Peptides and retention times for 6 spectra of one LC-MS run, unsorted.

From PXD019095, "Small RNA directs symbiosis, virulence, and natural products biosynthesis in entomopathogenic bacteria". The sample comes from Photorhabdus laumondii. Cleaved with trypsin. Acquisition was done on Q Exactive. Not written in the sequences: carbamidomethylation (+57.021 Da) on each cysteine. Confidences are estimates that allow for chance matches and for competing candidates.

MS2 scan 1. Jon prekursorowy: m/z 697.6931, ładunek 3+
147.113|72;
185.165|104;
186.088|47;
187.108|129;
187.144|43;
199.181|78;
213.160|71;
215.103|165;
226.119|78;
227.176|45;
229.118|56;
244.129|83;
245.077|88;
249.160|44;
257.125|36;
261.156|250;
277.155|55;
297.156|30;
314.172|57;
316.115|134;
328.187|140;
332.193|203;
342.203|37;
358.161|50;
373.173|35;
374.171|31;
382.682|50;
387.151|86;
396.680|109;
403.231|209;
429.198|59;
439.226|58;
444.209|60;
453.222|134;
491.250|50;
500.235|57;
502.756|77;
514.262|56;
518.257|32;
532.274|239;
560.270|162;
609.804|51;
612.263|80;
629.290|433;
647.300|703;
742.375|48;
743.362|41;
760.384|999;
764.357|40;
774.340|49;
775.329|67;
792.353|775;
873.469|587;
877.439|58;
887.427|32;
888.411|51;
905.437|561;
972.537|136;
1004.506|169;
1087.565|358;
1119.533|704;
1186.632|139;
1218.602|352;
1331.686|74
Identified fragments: 147.113 (y_1 +K), 261.156 (y_2 +N), 332.193 (y_3 +A), 403.231 (y_4 +A), 532.274 (y_5 +E), 647.300 (y_6 +D), 760.384 (y_7 +L), 873.469 (y_8 +I), 972.537 (y_9 +V), 1087.565 (y_10 +D), 1186.632 (y_11 +V), 244.129 (b_2 +KD), 373.173 (b_3 +E), 444.209 (b_4 +A), 629.290 (b_6 +GQ), 792.353 (b_7 +Y), 396.680 (b_7²⁺), 905.437 (b_8 +L), 453.222 (b_8²⁺), 1004.506 (b_9 +V), 502.756 (b_9²⁺), 1119.533 (b_10 +D), 560.270 (b_10²⁺), 1218.602 (b_11 +V), 609.804 (b_11²⁺), 1331.686 (b_12 +I), 514.262 (y_5-H2O), 742.375 (y_7-H2O), 743.362 (y_7-NH3), 226.119 (b_2-H2O), 612.263 (b_6-NH3), 774.340 (b_7-H2O), 775.329 (b_7-NH3), 887.427 (b_8-H2O), 888.411 (b_8-NH3), 764.357 (a_7), 877.439 (a_8), 185.165 (int. LV-CO), 186.088 (int. GQ), 187.108 (int. VD-CO), 199.181 (int. IL-CO), 213.160 (int. LV), 215.103 (int. VD), 227.176 (int. IL), 229.118 (int. LD), 245.077 (int. DE), 249.160 (int. YL-CO), 257.125 (int. AGQ), 277.155 (int. YL), 314.172 (int. VDV), 316.115 (int. DEA), 328.187 (int. LVD), 342.203 (int. ILD), 358.161 (int. LDE), 387.151 (int. DEAA), 429.198 (int. LDEA), 491.250 (int. YLVD)
Peptide candidates: {"KDEAGQYLVDVILDEAANK": "99%"}
Recorded at 68.6 min

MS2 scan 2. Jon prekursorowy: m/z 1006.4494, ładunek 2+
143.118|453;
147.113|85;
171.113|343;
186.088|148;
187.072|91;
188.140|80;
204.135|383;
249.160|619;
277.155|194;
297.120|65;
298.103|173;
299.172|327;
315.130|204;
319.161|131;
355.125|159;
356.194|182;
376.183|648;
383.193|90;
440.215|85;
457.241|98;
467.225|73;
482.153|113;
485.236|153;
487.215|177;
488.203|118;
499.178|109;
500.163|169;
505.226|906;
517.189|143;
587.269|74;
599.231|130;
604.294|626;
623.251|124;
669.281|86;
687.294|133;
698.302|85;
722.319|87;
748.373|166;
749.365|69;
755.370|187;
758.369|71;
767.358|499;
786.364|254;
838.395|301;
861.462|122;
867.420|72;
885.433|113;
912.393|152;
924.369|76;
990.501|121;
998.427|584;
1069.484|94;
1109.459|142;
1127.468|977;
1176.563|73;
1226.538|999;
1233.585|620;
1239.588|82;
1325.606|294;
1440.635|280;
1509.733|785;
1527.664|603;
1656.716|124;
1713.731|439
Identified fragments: 147.113 (y_1 +K), 204.135 (y_2 +G), 319.161 (y_3 +D), 376.183 (y_4 +G), 505.226 (y_5 +E), 604.294 (y_6 +V), 767.358 (y_7 +Y), 838.395 (y_8 +A), 998.427 (y_9 +C), 1127.468 (y_10 +E), 1226.538 (y_11 +V), 1325.606 (y_12 +V), 1440.635 (y_13 +D), 1527.664 (y_14 +S), 1656.716 (y_15 +E), 1713.731 (y_16 +G), 171.113 (b_2 +GL), 299.172 (b_3 +Q), 356.194 (b_4 +G), 485.236 (b_5 +E), 687.294 (b_7 +SD), 786.364 (b_8 +V), 885.433 (b_9 +V), 487.215 (y_5-H2O), 488.203 (y_5-NH3), 587.269 (y_6-NH3), 1109.459 (y_10-H2O), 912.393 (y_17-H2O²⁺), 467.225 (b_5-H2O), 669.281 (b_7-H2O), 867.420 (b_9-H2O), 143.118 (a_2), 457.241 (a_5), 758.369 (a_8), 186.088 (int. QG), 187.072 (int. GE), 297.120 (int. QGE-H2O), 315.130 (int. QGE)
Peptide candidates: {"GLQGESDVVECAYVEGDGK": "99%"}
Recorded at 36.2 min

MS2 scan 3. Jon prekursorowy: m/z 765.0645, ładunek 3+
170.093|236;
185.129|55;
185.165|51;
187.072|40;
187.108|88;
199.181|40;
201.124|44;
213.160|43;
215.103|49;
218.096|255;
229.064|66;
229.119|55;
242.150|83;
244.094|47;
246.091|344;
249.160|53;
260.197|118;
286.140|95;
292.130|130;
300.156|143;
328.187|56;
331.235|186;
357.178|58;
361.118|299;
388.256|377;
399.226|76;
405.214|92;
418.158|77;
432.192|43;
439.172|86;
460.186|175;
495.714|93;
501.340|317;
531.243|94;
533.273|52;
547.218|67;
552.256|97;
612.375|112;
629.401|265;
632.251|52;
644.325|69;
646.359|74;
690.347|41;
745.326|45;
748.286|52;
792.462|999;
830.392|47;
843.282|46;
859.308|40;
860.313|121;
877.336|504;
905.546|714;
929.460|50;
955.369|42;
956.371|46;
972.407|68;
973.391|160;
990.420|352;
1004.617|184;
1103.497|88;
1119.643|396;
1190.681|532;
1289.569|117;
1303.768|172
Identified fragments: 260.197 (y_2 +LK), 331.235 (y_3 +A), 388.256 (y_4 +G), 501.340 (y_5 +I), 629.401 (y_6 +Q), 792.462 (y_7 +Y), 905.546 (y_8 +I), 1004.617 (y_9 +V), 1119.643 (y_10 +D), 1190.681 (y_11 +A), 1303.768 (y_12 +I), 246.091 (b_2 +NM), 361.118 (b_3 +D), 460.186 (b_4 +V), 547.218 (b_5 +S), 877.336 (b_8 +SNE), 990.420 (b_9 +L), 1103.497 (b_10 +I), 1289.569 (b_12 +AD), 612.375 (y_6-NH3), 229.064 (b_2-NH3), 860.313 (b_8-NH3), 972.407 (b_9-H2O), 973.391 (b_9-NH3), 218.096 (a_2), 432.192 (a_4), 185.129 (int. IA), 185.165 (int. VI-CO), 187.072 (int. AD), 187.108 (int. VS), 213.160 (int. VI), 215.103 (int. DV), 242.150 (int. QI), 244.094 (int. NE), 286.140 (int. ADV), 292.130 (int. YQ), 300.156 (int. IAD), 328.187 (int. DVI), 357.178 (int. NEL), 399.226 (int. IADV), 405.214 (int. IYQ), 418.158 (int. SSNE)
Peptide candidates: {"NMDVSSNELIADVIYQIGALK": "99%"}
Recorded at 84.6 min

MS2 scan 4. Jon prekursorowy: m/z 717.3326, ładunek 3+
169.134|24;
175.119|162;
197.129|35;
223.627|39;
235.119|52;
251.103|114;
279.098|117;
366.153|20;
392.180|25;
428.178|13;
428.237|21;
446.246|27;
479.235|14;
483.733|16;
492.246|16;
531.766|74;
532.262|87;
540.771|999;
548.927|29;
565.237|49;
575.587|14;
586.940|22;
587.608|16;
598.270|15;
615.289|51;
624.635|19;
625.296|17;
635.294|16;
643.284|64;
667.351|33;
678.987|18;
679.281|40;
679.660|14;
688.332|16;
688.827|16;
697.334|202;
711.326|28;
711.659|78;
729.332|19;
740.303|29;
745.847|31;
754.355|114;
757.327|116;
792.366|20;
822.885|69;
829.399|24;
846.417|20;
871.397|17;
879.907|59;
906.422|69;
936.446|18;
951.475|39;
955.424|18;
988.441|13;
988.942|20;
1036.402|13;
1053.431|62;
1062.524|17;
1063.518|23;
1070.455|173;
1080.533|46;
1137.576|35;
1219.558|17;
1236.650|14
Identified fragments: 175.119 (y_1 +R), 446.246 (y_3 +RD), 223.627 (y_3²⁺), 846.417 (y_6 +WVD), 492.246 (y_7²⁺ +H), 1080.533 (y_8 +P), 540.771 (y_8²⁺), 697.334 (y_11²⁺ +PTD), 754.355 (y_12²⁺ +N), 822.885 (y_13²⁺ +H), 879.907 (y_14²⁺ +N), 586.940 (y_14³⁺), 936.446 (y_15²⁺ +L), 624.635 (y_15³⁺), 678.987 (y_16³⁺ +Y), 279.098 (b_2 +DY), 392.180 (b_3 +L), 643.284 (b_5 +NH), 757.327 (b_6 +N), 955.424 (b_8 +PT), 1070.455 (b_9 +D), 988.441 (b_16²⁺), 428.237 (y_3-H2O), 829.399 (y_6-NH3), 483.733 (y_7-NH3²⁺), 1062.524 (y_8-H2O), 531.766 (y_8-H2O²⁺), 532.262 (y_8-NH3²⁺), 688.332 (y_11-H2O²⁺), 688.827 (y_11-NH3²⁺), 871.397 (y_14-NH3²⁺), 740.303 (b_6-NH3), 1053.431 (b_9-NH3), 251.103 (a_2), 615.289 (a_5), 729.332 (a_6), 711.326 (prec-H2O³⁺), 711.659 (prec-NH3³⁺), 235.119 (int. PH), 366.153 (int. NHN), 428.178 (int. NPTD), 479.235 (int. LNHN), 635.294 (int. PHWVD), 988.942 (b_16²⁺ iso1)
Peptide candidates: {"DYLNHNPTDPHWVDRDR": "99%"}
Recorded at 24.7 min

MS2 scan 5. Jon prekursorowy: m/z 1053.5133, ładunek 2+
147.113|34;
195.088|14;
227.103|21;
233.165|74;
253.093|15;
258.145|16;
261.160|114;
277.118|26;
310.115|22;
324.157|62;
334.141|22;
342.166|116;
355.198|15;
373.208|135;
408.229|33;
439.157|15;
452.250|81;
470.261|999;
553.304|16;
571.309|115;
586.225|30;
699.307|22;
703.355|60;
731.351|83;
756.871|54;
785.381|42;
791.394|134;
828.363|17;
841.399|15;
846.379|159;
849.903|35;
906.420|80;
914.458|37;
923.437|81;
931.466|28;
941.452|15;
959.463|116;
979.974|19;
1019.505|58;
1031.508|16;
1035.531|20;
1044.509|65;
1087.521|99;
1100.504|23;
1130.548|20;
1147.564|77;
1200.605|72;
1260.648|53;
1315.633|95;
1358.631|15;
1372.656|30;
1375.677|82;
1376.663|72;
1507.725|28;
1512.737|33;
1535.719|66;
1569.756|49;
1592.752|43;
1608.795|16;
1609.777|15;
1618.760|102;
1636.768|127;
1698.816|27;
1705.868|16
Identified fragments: 147.113 (y_1 +K), 373.208 (y_3 +PE), 470.261 (y_4 +P), 571.309 (y_5 +T), 791.394 (y_7 +GY), 906.420 (y_8 +D), 1019.505 (y_9 +I), 1147.564 (y_10 +Q), 1260.648 (y_11 +I), 1375.677 (y_12 +D), 1512.737 (y_13 +H), 756.871 (y_13²⁺), 1569.756 (y_14 +G), 785.381 (y_14²⁺), 849.903 (y_15²⁺ +E), 923.437 (y_16²⁺ +F), 979.974 (y_17²⁺ +L), 261.160 (b_2 +FL), 408.229 (b_3 +F), 731.351 (b_6 +EGH), 846.379 (b_7 +D), 959.463 (b_8 +I), 1087.521 (b_9 +Q), 1200.605 (b_10 +I), 1315.633 (b_11 +D), 1372.656 (b_12 +G), 1535.719 (b_13 +Y), 1636.768 (b_14 +T), 258.145 (y_2-H2O), 355.198 (y_3-H2O), 452.250 (y_4-H2O), 553.304 (y_5-H2O), 1130.548 (y_10-NH3), 828.363 (b_7-H2O), 941.452 (b_8-H2O), 1618.760 (b_14-H2O), 233.165 (a_2), 703.355 (a_6), 931.466 (a_8), 1507.725 (a_13), 1044.509 (prec-H2O²⁺), 195.088 (int. GH), 227.103 (int. PE), 253.093 (int. HD), 277.118 (int. FE), 310.115 (int. GHD), 324.157 (int. PPE), 334.141 (int. FEG), 439.157 (int. EGHD), 1376.663 (y_12 iso1)
Peptide candidates: {"FLFEGHDIQIDGYTPPEK": "99%"}
Recorded at 52.7 min

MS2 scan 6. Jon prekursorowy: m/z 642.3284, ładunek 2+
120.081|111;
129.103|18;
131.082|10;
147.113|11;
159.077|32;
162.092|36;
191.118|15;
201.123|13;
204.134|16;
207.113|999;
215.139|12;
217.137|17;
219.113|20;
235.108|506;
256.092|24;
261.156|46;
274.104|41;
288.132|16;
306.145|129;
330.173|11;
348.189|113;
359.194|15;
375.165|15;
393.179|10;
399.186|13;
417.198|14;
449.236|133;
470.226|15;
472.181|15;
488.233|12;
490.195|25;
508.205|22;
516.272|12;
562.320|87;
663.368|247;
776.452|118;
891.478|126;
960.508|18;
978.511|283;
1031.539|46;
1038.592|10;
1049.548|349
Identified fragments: 147.113 (y_1 +K), 204.134 (y_2 +G), 261.156 (y_3 +G), 348.189 (y_4 +S), 449.236 (y_5 +T), 562.320 (y_6 +L), 663.368 (y_7 +T), 776.452 (y_8 +I), 891.478 (y_9 +D), 978.511 (y_10 +S), 1049.548 (y_11 +A), 235.108 (b_2 +SF), 306.145 (b_3 +A), 393.179 (b_4 +S), 508.205 (b_5 +D), 129.103 (y_1-H2O), 330.173 (y_4-H2O), 960.508 (y_10-H2O), 1031.539 (y_11-H2O), 516.272 (y_11-H2O²⁺), 288.132 (b_3-H2O), 375.165 (b_4-H2O), 490.195 (b_5-H2O), 207.113 (a_2), 131.082 (int. AS-CO), 159.077 (int. AS), 191.118 (int. FA-CO), 215.139 (int. IT), 219.113 (int. FA), 256.092 (int. ASD-H2O), 274.104 (int. ASD), 359.194 (int. LTSG), 417.198 (int. SDIT), 120.081 (imm F)
Peptide candidates: {"SFASDITLTSGGK": "99%"}
Recorded at 37.0 min